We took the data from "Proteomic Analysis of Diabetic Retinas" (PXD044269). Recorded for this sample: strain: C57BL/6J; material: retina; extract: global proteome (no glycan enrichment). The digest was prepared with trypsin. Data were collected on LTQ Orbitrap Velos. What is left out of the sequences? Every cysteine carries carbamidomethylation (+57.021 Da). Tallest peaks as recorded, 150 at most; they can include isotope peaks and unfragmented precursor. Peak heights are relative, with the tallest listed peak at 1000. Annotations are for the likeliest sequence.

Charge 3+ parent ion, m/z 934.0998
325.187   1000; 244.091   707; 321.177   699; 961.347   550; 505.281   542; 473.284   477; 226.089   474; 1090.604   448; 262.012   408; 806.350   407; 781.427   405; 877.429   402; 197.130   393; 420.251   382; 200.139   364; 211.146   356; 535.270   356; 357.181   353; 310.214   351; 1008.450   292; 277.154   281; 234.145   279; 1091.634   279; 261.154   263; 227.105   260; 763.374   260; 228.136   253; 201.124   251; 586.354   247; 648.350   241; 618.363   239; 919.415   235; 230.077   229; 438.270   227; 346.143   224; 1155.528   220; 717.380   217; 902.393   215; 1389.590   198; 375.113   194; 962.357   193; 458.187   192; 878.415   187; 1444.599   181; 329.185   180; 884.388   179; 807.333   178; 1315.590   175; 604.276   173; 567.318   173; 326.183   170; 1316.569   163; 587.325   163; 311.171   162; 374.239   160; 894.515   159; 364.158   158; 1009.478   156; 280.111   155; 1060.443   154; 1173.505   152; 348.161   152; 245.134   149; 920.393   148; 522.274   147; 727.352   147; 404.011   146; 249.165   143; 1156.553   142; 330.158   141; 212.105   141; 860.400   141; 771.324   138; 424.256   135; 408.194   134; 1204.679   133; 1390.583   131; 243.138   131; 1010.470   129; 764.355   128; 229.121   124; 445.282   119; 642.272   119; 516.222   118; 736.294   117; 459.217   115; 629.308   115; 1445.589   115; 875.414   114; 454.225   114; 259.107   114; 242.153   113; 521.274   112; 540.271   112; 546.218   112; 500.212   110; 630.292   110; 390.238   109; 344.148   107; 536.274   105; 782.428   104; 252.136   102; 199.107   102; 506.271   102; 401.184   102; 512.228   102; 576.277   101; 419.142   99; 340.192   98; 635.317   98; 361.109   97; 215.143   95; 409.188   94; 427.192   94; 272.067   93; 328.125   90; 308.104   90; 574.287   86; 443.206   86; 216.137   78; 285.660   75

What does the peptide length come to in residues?
25 residues long.

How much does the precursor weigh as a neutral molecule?
2799.278 Da, found by subtracting 1.00728 from the m/z and multiplying the difference by 3.

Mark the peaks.
234.15: y2
321.18: y3
420.25: y4
535.27: y5
648.35: y6
763.37: y7
877.43: y8
1008.45: y9
1155.53: y10
1315.59: y11
1444.60: y12
348.16: b3
604.28: b6
806.35: b8
919.42: b9
216.14: y2-H2O
860.40: y8-NH3
884.39: y15-NH3++
197.13: b2-CH4SO
401.18: b4-H2O
516.22: b5-NH3
902.39: b9-NH3
576.28: a6
325.19: int(PLN)
344.15: int(DLD)
438.27: int(LPLN)
458.19: int(NDLD)
536.27: y5 13C

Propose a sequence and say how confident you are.
- LM[Oxidation]SANASDLPLNIECFMNDLDVSSK (prob. 99%)

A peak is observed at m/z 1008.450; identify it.
m/z 1008.450 corresponds to y9, i.e. the last 9 residues (MNDLDVSSK), charge 1+.

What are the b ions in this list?
b3, b6, b8 and b9.

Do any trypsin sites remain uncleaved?
None.